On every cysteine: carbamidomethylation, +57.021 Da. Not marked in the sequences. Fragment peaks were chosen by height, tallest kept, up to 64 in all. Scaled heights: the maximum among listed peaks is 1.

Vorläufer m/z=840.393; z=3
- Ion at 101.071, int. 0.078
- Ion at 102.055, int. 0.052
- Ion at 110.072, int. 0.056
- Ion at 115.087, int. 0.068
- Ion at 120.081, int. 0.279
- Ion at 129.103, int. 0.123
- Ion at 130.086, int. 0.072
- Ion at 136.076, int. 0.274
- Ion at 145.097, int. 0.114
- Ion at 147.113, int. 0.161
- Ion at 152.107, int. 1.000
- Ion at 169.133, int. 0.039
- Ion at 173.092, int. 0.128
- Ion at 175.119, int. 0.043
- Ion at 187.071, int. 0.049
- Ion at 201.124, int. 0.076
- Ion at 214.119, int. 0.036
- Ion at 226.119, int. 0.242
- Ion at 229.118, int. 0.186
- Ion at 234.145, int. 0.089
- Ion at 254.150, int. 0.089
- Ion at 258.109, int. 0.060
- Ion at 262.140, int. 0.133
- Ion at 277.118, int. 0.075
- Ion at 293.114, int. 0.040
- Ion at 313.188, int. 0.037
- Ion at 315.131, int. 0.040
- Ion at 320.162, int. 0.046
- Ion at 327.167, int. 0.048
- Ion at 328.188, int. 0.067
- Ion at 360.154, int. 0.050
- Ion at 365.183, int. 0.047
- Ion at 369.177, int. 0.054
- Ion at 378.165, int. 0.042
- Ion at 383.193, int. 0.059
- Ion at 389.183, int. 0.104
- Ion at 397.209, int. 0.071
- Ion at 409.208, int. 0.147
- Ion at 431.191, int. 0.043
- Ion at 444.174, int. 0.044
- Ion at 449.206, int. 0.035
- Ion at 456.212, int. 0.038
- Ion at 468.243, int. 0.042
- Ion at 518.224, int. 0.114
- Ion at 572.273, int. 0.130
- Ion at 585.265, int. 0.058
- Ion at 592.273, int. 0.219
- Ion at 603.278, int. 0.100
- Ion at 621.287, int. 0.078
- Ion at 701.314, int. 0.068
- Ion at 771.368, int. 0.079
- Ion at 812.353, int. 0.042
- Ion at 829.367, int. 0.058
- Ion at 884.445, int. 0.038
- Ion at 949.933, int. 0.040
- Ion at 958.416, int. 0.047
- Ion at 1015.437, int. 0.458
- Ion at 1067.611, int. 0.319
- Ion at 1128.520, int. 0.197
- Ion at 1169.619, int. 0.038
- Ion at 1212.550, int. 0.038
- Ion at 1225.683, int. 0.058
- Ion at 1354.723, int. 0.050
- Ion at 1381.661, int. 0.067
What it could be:
  TAFETAPQYEGK[+68.0262]IGEQEYFDK (99%)
Elemental formula: C115H163N25O39
Calculated monoisotopic mass: 2518.1540 Da
Bonds covered: 14 of 20
Marked peaks:
1015.437 y8
120.081 Imm-F
136.076 Imm-Y
1128.520 y9
147.113 y1
409.208 y3
262.140 y2
572.273 y4
173.092 b2
129.103 y1-H2O
518.224 internal-PQYE
145.097 a2
389.183 internal-PQY
603.278 b6-H2O
771.368 internal-PQYEGK[+68.0262]
621.287 b6
101.071 Imm-Q
130.086 y1-NH3
701.314 y5
1381.661 y11
383.193 internal-EGK[+68.0262]
829.367 y6
102.055 Imm-E
360.154 internal-FET-H2O
365.183 internal-EGK[+68.0262]-H2O
958.416 y7
320.162 b3
444.174 internal-GEQE
431.191 b4-H2O
812.353 y6-NH3
378.165 internal-FET
315.131 internal-GEQ
449.206 b4

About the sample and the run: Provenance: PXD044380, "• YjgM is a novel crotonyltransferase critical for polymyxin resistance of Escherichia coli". The sample under study is from Escherichia coli. Cleaved with trypsin. Fragment spectra were generated by HCD and measured on Q Exactive.